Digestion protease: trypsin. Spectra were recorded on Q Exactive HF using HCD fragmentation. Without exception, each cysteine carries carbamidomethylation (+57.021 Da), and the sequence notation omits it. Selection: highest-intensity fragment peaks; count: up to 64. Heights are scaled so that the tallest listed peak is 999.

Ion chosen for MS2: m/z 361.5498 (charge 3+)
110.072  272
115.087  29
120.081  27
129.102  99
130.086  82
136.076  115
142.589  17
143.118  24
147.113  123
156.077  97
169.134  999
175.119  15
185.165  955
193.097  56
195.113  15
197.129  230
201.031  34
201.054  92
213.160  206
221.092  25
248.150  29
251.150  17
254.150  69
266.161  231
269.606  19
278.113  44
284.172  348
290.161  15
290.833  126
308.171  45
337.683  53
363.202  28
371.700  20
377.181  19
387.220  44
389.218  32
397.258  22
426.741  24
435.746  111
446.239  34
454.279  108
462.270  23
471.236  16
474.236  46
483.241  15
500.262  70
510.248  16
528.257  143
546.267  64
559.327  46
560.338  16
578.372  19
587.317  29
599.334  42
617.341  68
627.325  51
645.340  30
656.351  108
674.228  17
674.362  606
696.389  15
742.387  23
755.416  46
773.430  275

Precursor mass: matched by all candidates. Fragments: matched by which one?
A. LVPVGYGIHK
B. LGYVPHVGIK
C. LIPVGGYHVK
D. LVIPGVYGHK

A = LVPVGYGIHK. In terms of matched b and y ions, the counts are 12 for A, 1 for B, 1 for C and 5 for D.

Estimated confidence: 99%
Assignments: {"110.072": "immonium H", "129.102": "y1-H2O", "130.086": "y1-NH3", "136.076": "immonium Y", "142.589": "y2 2+", "147.113": "y1", "169.134": "VP-CO internal", "185.165": "a2", "193.097": "GY-CO internal", "197.129": "VP internal", "213.160": "b2", "221.092": "GY internal", "251.150": "IH internal", "254.150": "PVG internal", "266.161": "y2-H2O", "278.113": "GYG internal", "284.172": "y2", "290.833": "y8 3+", "308.171": "GIH internal", "337.683": "y6 2+", "377.181": "VGYG internal", "387.220": "y7 2+", "397.258": "y3", "435.746": "y8 2+", "454.279": "y4", "471.236": "YGIH internal", "474.236": "PVGYG internal", "587.317": "PVGYGI internal", "617.341": "y5", "674.362": "y6", "773.430": "y7"}